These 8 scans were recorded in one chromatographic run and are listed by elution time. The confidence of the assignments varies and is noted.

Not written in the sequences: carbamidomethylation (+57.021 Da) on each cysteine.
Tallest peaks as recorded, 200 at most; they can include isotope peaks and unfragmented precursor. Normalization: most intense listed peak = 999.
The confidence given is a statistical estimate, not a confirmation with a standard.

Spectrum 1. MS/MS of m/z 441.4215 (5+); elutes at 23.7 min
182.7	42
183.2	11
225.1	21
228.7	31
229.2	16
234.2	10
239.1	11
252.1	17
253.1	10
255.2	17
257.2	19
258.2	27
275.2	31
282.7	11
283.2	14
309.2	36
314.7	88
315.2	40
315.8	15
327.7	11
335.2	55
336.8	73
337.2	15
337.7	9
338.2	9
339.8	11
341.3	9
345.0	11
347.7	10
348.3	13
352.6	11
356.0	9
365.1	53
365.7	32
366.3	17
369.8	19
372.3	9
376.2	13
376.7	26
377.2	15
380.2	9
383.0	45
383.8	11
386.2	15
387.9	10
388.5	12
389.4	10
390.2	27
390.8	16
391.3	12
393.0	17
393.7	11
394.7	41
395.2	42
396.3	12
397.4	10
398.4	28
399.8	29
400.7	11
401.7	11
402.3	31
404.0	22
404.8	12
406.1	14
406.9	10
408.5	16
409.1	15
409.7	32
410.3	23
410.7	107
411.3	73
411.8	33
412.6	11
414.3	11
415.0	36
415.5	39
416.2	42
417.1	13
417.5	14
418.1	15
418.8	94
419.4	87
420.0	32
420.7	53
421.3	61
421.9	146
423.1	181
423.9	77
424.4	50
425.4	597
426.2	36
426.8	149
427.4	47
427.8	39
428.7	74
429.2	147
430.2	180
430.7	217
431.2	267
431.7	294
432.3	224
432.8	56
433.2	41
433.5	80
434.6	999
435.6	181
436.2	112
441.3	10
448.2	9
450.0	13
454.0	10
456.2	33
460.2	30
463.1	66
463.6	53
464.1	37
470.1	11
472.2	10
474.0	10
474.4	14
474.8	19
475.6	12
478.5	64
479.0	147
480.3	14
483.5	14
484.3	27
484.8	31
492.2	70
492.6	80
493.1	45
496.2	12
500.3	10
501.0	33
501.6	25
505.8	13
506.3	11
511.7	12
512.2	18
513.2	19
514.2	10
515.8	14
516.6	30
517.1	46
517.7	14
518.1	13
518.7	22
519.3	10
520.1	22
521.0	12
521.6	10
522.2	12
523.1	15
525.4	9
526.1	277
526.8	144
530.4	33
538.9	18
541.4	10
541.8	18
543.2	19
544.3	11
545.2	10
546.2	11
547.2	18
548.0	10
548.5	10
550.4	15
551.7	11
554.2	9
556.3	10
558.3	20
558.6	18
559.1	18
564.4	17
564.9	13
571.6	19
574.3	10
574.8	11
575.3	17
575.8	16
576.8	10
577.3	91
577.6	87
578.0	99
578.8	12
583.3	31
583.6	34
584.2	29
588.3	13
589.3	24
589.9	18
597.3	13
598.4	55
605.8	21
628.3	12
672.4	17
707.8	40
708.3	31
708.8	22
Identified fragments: 526.1 y(14) 3+, 314.7 b(6) 2+, 492.6 y(13) 3+, 309.2 b(3), 456.2 b(4), 275.2 y(2), 390.2 y(3)
Matches: {"NHGM[Oxidation]GDTSIKFEVVPGKN[Deamidated]QK": "leaning, 80%", "NHGM[Oxidation]GDTSIKFEVVPGKNQ[Deamidated]K": "doubtful, 10%", "NH[Oxidation]GMGDTSIKFEVVPGKN[Deamidated]QK": "doubtful, 5%"}
Protein's organism: Homo sapiens

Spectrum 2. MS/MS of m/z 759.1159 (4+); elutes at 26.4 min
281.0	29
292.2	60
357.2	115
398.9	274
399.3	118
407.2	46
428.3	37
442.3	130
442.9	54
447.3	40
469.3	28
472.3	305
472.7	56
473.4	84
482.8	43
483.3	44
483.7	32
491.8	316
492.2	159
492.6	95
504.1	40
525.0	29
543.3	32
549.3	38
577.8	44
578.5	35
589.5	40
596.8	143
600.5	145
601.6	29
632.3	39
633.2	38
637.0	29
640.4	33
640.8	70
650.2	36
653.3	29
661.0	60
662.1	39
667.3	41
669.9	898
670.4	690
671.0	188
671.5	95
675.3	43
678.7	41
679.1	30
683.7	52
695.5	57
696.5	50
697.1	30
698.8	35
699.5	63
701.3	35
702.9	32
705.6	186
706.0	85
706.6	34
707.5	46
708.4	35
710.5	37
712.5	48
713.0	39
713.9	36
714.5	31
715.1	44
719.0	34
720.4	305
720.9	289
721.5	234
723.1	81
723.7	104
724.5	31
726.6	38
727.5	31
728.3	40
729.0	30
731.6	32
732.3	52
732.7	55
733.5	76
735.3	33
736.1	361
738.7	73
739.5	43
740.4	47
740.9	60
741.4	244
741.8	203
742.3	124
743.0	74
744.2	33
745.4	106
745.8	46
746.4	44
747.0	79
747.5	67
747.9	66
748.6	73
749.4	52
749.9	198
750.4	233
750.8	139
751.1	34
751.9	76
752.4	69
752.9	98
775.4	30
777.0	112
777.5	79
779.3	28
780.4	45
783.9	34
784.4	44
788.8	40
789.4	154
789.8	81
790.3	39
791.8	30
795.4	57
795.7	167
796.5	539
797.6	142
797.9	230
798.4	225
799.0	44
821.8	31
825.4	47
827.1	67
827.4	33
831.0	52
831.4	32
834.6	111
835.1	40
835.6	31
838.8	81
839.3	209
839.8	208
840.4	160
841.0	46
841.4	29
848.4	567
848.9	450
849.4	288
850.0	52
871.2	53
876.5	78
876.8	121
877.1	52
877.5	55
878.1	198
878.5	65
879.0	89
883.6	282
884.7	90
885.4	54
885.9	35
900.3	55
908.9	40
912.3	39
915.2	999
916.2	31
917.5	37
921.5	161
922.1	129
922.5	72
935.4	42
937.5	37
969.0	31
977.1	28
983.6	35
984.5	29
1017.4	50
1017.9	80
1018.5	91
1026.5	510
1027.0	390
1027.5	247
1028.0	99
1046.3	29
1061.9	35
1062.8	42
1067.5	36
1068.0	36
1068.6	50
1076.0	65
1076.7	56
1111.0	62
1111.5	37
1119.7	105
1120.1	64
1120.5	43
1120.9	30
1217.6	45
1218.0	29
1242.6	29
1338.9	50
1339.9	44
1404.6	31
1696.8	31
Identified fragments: 915.2 y(25) 3+, 669.9 y(13) 2+, 848.4 b(14) 2+, 796.5 y(7), 1026.5 b(18) 2+, 491.8 y(9) 2+, 472.3 y(4), 720.4 y(14) 2+, 883.6 y(8), 398.9 y(7) 2+, 741.4 b(12) 2+, 797.9 b(13) 2+, 878.1 y(17) 2+, 795.7 y(22) 3+, 921.5 y(18) 2+, 600.5 y(5), 596.8 b(9) 2+, 797.6 y(7) isotope, 442.3 y(8) 2+, 876.8 y(24) 3+, 357.2 y(3)-H2O, 777.0 y(15) 2+, 834.6 y(16) 2+, 1119.7 b(20) 2+, 884.7 y(8) isotope, 838.8 y(23) 3+, 699.5 y(6), 292.2 b(2), 1338.9 y(13), 407.2 b(3), 1339.9 y(13) isotope, 935.4 b(7), 650.2 b(5), 601.6 y(5) isotope, 779.3 b(6)
Matches: {"M[Dioxidation]KDNEEREQSSDLTPSGDVSPVKPLSR": "leaning, 80%"}

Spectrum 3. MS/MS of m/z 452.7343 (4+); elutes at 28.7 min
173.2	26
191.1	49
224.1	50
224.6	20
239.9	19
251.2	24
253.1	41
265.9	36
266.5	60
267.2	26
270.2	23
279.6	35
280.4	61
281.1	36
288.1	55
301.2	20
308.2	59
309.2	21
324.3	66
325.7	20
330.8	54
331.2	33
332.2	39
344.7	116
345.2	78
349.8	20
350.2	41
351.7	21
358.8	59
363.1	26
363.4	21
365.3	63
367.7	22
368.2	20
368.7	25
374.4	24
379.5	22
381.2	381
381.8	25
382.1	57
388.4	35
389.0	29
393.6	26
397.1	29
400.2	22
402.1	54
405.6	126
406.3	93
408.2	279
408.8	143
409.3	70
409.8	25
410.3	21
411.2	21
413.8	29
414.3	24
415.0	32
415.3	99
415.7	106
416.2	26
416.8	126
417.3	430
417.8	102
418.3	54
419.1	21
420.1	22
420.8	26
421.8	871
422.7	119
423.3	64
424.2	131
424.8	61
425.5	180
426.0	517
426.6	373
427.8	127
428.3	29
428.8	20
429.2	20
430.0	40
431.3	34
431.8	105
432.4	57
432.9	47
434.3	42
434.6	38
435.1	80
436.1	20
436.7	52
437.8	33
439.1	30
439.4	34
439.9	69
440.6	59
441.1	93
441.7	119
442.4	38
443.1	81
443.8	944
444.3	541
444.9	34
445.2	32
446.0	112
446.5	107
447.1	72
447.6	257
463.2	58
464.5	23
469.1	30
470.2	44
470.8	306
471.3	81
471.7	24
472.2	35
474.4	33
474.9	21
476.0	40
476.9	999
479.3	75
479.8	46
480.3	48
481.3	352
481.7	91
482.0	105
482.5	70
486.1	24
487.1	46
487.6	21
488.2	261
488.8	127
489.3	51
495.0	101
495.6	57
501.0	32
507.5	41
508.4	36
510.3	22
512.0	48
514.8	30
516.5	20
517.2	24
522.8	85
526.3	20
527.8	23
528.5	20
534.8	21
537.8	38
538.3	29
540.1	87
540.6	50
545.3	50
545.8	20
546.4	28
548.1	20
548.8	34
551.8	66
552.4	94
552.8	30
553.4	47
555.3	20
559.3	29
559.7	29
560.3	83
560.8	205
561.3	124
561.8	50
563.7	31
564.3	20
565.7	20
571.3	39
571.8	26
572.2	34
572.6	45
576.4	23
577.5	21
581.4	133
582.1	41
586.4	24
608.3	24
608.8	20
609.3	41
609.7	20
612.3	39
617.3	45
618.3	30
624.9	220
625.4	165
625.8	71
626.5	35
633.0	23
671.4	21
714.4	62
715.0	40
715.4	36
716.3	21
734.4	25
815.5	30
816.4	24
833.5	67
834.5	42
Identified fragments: 417.3 y(10) 3+, 624.9 y(10) 2+, 560.8 b(10) 2+, 581.4 y(9) 2+, 424.2 b(8) 2+, 344.7 y(5) 2+, 415.3 b(8)-H2O 2+, 560.3 b(5), 350.2 b(3), 734.4 b(7)
Matches: {"HDPPLSSIP[Oxidation]CLHYKK": "tentative, 40%"}

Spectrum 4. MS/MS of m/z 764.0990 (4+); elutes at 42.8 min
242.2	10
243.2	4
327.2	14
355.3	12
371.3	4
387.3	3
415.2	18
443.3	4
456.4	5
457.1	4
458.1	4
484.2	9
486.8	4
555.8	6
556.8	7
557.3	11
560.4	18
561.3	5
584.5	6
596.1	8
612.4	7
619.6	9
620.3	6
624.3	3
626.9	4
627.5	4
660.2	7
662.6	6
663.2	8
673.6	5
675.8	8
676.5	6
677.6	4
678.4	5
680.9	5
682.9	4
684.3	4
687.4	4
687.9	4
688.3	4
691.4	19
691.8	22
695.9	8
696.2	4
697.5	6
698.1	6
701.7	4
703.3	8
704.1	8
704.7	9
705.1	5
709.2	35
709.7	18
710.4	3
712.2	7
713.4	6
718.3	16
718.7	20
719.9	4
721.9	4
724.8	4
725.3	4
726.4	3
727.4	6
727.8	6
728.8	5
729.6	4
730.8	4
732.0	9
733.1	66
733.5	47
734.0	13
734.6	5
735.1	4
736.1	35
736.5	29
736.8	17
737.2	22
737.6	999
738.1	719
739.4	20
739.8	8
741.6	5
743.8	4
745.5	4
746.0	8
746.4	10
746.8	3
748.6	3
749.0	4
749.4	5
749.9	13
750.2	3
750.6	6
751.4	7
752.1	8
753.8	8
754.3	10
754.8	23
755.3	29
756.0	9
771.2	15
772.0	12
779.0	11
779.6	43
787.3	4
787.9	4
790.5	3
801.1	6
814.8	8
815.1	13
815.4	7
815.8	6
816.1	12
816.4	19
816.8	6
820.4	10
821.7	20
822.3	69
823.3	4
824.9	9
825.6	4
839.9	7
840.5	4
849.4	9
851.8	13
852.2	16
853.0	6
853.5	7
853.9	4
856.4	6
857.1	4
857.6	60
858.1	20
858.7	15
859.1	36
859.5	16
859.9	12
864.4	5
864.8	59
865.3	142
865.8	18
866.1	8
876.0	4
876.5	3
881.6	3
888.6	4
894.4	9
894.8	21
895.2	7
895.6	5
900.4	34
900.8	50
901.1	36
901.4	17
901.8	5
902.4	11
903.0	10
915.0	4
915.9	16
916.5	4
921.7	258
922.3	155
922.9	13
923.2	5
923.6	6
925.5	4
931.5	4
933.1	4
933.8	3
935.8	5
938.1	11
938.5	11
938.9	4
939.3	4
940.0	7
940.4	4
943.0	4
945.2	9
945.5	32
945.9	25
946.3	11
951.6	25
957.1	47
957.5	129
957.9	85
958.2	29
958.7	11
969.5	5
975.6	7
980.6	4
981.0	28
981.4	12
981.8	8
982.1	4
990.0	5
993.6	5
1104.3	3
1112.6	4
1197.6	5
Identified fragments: 737.6 y(12) 2+, 957.5 y(25) 3+, 822.3 y(7)-NH3, 857.6 y(22) 3+, 945.5 b(17) 2+, 981.0 y(26) 3+, 823.3 y(7)-NH3 isotope
Matches: {"IAGLEQEDLVEAH[Oxidation]GTFYTSHCVSASCR": "doubtful, 25%", "IAGLEQEDLVEAHGTFYTSH[Oxidation]CVSASCR": "doubtful, 5%"}

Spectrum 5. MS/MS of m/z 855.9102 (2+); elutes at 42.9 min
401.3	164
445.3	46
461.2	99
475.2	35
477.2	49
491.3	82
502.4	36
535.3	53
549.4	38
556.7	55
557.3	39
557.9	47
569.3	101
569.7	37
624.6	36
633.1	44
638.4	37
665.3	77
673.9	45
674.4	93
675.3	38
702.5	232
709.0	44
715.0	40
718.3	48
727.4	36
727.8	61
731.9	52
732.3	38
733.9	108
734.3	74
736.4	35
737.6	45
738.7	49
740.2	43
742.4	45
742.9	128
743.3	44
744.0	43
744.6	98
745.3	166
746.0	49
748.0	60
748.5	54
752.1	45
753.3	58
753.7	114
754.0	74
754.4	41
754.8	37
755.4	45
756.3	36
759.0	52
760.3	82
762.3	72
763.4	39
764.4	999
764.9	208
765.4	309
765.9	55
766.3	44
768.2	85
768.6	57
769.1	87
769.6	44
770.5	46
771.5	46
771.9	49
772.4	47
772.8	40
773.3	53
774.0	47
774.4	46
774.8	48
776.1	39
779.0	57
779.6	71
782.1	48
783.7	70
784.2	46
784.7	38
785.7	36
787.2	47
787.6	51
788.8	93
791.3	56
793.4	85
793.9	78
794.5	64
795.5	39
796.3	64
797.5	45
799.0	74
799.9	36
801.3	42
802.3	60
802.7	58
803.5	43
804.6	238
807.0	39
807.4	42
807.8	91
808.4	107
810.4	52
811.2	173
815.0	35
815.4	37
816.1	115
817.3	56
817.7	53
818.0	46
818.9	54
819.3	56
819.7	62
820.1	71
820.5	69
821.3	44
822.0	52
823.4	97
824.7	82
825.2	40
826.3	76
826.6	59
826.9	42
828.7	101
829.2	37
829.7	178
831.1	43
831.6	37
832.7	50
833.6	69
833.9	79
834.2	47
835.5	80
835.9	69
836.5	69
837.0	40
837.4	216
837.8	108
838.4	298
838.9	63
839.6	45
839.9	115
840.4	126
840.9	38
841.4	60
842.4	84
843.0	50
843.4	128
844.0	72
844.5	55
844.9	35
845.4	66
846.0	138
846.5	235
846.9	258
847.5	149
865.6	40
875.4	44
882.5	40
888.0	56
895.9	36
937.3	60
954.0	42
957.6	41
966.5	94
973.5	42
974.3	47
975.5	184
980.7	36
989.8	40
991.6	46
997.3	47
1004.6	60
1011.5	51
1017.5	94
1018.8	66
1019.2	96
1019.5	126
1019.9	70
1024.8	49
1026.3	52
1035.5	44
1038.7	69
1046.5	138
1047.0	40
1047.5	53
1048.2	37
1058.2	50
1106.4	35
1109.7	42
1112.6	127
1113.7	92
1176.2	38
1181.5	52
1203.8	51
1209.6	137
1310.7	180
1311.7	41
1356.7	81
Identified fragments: 846.9 parent-H2O 2+, 846.5 y(7), 975.5 y(8), 1310.7 b(11), 745.3 y(6), 401.3 y(3), 1046.5 y(9), 1209.6 y(10), 742.9 y(12) 2+, 966.5 b(8), 1356.7 y(11), 1311.7 b(11) isotope, 502.4 b(4)
Matches: {"LLQFYAETCP[Oxidation]APER": "leaning, 70%"}

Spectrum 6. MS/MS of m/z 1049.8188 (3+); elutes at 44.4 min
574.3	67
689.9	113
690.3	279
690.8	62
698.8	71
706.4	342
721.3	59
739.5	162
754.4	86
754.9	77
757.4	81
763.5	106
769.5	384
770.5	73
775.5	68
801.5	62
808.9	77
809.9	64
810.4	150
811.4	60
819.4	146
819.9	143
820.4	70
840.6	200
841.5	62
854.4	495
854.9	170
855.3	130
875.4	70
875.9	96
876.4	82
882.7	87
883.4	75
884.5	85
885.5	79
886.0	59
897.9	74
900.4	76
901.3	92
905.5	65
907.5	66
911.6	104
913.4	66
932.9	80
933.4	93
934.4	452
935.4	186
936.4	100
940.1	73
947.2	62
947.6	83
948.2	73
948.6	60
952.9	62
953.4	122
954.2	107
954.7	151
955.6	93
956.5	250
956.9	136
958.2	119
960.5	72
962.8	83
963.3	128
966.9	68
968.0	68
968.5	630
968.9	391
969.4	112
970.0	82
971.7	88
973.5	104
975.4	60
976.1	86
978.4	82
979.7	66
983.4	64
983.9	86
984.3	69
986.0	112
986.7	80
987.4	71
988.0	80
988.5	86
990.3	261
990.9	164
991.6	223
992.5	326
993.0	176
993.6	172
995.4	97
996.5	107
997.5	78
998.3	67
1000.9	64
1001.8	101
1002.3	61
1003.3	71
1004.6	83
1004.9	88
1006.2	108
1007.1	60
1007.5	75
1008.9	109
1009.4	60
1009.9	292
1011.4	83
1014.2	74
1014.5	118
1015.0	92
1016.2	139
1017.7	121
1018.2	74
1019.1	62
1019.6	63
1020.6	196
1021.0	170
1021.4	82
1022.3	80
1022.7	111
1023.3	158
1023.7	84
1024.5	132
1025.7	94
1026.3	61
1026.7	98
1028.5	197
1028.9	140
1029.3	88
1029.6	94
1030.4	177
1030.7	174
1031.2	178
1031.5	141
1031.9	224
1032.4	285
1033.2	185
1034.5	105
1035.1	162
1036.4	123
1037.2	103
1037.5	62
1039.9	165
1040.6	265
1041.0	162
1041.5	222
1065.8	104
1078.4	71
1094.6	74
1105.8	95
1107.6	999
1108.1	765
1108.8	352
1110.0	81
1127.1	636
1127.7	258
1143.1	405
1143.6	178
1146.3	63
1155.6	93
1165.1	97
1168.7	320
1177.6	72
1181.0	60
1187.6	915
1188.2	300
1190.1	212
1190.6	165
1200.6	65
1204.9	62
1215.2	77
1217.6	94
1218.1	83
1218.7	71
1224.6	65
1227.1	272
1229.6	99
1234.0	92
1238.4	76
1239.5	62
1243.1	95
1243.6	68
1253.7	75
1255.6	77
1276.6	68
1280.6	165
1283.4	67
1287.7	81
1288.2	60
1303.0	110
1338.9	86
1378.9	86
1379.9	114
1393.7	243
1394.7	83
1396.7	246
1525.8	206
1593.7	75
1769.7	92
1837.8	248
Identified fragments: 1107.6 y(23) 2+, 968.5 y(30) 3+, 769.5 y(8), 706.4 y(22) 3+, 1168.7 y(13), 1040.6 y(11), 1190.1 b(24) 2+, 840.6 y(9), 1030.7 y(21) 2+, 819.4 b(8), 911.6 y(10), 1165.1 y(24) 2+, 1769.7 b(17), 1378.9 y(15), 770.5 y(8) isotope, 1200.6 y(25) 2+, 841.5 y(9) isotope
Matches: {"DEPDSM[Oxidation]GADPGPPDEKDPLGAEAAPGALGQVK": "fairly confident, 85%"}
Modifications: oxidation on M6 | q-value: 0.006 | Protein's organism: Homo sapiens | Stretches of unproven order: D1-E2, P3-G7, P12-D17, P18-L19, G20-A21, P25-K32

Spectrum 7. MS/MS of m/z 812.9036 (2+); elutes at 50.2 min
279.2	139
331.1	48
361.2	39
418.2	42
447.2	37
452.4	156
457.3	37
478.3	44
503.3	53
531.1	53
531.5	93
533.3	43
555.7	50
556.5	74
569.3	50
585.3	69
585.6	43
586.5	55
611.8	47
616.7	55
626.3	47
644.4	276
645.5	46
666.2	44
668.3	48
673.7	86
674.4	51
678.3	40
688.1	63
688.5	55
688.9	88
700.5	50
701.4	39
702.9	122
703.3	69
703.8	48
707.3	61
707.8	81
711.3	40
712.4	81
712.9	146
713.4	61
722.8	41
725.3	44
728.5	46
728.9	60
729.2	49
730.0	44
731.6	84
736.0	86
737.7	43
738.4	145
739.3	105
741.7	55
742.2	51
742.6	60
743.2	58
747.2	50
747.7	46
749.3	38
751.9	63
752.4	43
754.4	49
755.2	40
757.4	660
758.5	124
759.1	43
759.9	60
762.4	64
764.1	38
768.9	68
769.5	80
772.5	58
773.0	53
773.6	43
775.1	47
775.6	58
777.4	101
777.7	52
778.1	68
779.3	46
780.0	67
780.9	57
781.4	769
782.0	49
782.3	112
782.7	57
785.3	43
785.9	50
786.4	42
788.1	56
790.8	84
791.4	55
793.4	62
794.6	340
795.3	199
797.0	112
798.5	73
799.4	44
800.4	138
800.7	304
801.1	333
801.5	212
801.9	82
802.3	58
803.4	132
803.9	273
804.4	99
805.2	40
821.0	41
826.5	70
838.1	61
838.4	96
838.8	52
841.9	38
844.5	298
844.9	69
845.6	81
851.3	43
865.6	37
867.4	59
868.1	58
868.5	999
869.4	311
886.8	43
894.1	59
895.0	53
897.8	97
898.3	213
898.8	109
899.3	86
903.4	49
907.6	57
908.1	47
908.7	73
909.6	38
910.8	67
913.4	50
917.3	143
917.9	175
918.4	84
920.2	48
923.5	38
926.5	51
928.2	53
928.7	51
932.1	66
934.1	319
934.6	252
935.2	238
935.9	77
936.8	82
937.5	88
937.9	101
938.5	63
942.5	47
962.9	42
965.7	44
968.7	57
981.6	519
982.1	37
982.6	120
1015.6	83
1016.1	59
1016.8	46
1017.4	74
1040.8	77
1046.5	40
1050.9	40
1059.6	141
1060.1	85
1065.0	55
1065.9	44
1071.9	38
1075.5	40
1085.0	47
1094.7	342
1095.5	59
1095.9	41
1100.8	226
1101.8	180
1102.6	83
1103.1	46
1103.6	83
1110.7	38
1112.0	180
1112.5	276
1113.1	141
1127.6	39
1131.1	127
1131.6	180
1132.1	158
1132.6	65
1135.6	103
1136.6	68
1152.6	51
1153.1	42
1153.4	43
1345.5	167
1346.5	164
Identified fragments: 868.5 y(9), 781.4 y(8), 757.4 b(7), 981.6 y(10), 1094.7 y(11), 869.4 y(9) isotope, 844.5 b(8), 644.4 b(6), 803.9 parent-H2O 2+, 712.9 y(14) 2+, 758.5 b(7) isotope, 826.5 b(8)-H2O, 585.3 y(6), 503.3 a(5), 645.5 b(6) isotope, 418.2 b(4), 361.2 b(3), 1127.6 b(11), 923.5 b(9)-H2O
Matches: {"AECGLLLSPVSGDVHA": "confident, 99%"}
Modifications: only the fixed ones | Protein's organism: Homo sapiens | Stretches of unproven order: A1-E2, P9-V10, G12-A16

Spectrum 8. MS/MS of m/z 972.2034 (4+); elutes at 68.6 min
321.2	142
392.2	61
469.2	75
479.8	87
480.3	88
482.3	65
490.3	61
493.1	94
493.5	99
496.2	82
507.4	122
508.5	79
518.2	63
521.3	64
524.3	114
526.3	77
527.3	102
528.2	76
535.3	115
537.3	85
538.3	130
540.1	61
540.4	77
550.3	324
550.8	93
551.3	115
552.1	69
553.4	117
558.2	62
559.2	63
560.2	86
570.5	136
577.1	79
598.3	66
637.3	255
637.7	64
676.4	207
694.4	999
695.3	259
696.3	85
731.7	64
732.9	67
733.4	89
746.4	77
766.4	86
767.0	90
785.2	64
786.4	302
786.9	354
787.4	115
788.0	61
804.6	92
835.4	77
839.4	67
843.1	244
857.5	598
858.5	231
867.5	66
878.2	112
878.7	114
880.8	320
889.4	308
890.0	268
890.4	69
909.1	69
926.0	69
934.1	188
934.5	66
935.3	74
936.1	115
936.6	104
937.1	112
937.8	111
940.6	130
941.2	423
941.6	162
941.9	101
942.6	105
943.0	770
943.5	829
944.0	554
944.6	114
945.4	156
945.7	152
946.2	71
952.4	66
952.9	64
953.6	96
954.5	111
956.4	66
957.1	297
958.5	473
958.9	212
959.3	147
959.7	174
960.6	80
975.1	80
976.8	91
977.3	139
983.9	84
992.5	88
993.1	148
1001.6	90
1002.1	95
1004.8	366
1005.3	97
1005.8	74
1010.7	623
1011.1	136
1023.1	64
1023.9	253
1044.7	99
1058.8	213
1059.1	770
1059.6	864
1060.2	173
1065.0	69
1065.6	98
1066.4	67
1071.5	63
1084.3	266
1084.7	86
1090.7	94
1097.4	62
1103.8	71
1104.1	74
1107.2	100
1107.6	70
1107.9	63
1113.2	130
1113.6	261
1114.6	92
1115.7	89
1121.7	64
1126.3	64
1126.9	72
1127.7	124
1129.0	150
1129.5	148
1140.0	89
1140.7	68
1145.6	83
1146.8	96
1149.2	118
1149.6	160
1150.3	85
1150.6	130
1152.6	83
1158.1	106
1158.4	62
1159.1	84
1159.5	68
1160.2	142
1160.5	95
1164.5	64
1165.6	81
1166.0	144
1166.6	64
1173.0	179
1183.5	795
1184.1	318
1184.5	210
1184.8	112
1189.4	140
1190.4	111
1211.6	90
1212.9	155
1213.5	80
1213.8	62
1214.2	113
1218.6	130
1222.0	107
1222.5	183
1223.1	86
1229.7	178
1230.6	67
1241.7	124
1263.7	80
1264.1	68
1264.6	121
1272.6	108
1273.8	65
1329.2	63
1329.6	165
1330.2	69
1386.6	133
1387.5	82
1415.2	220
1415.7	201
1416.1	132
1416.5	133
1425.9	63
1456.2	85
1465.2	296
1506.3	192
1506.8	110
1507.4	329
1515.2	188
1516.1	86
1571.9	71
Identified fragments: 694.4 y(8), 943.0 b(15) 2+, 857.5 y(9), 958.5 y(10), 550.3 y(6), 786.4 b(12) 2+, 695.3 y(8) isotope, 637.3 y(7), 858.5 y(9) isotope, 1415.2 b(25) 2+ or y(28)-H2O 2+, 1515.2 b(27) 2+, 1229.7 y(13), 1129.0 b(19) 2+, 321.2 y(3), 1386.6 b(24) 2+, 1272.6 b(22) 2+, 1222.0 b(21) 2+, 1158.1 y(24) 2+, 493.1 y(5), 1001.6 y(21) 2+, 839.4 y(9)-H2O, 1230.6 y(13) isotope, 1329.2 b(23) 2+, 392.2 y(4)
Matches: {"VRP[Oxidation]VYNFFECENPSEPFGASVTIDGVTYGSGTASSK": "doubtful, 25%", "VRPVYNFFECENP[Oxidation]SEPFGASVTIDGVTYGSGTASSK": "doubtful, 10%"}

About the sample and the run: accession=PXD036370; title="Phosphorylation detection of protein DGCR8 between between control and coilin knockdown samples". Taxonomy: Homo sapiens. The sample: material: DGCR8 protein gel band; genotype: coilin knockdown; extract: in-gel tryptic digest. The protease here was trypsin. For these measurements the instrument was Orbitrap Fusion and fragmentation was done by CID. Fragment masses are of low resolution, good to about 0.5 m/z.